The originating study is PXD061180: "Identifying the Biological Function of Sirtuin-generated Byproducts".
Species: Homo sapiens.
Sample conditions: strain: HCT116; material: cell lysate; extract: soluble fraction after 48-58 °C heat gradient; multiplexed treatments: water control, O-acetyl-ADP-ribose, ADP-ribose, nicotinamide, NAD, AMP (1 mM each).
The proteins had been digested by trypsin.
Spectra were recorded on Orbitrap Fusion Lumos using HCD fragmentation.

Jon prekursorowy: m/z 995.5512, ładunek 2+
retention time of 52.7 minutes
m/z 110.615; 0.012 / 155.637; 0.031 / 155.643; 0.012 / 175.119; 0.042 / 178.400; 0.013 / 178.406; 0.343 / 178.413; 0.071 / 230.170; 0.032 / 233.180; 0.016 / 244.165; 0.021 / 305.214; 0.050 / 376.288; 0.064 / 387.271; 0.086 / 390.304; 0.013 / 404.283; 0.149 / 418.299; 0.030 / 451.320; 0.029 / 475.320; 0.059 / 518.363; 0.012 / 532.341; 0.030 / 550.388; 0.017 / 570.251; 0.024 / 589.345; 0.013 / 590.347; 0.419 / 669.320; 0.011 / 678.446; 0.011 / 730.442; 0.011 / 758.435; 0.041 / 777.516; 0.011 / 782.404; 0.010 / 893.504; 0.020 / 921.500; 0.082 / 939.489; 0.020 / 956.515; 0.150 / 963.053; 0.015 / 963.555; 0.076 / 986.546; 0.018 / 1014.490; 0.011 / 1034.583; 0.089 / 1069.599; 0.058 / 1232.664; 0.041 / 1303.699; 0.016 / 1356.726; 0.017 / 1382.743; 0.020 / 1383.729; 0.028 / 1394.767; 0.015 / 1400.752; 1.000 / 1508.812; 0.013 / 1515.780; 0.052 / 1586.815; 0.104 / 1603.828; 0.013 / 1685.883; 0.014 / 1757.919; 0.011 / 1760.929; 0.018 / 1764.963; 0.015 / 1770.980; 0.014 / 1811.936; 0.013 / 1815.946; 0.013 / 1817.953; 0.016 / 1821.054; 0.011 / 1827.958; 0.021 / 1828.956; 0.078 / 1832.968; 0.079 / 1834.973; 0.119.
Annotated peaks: y1 (175.119) | whole tag (305.214) | a1 (376.288) | y3 (387.271) | b1 (404.283) | b2 (475.320) | internal PTQQD (570.251) | b3 (590.347) | internal PTQQDV (669.320) | a5 (730.442) | b5 (758.435) | a6 (893.504) | b6 (921.500) | y8-NH3 (939.489) | y8 (956.515) | p-H2O(2+) (986.546) | b7 (1034.583) | y9 (1069.599) | y11 (1303.699) | y12-H2O (1382.743) | y12-NH3 (1383.729) | y12 (1400.752) | y13 (1515.780) | y14 (1586.815) | b12 (1603.828) | b13-NH3 (1685.883)
Call: [+304.2071]-VADPAYLPTQQDVLR, probability 0.99
Modified residues: a TMTpro tag on the N-terminus; Intensity explained: 67%; Bond coverage: 9 of 14; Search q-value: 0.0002; From protein: Guanine nucleotide-binding protein G(q) subunit alpha (GNAQ, P50148); Position in protein: 167-181; Observed mass: 1989.088 Da; Order not fixed by the main ion series: P8-D12, V13-L14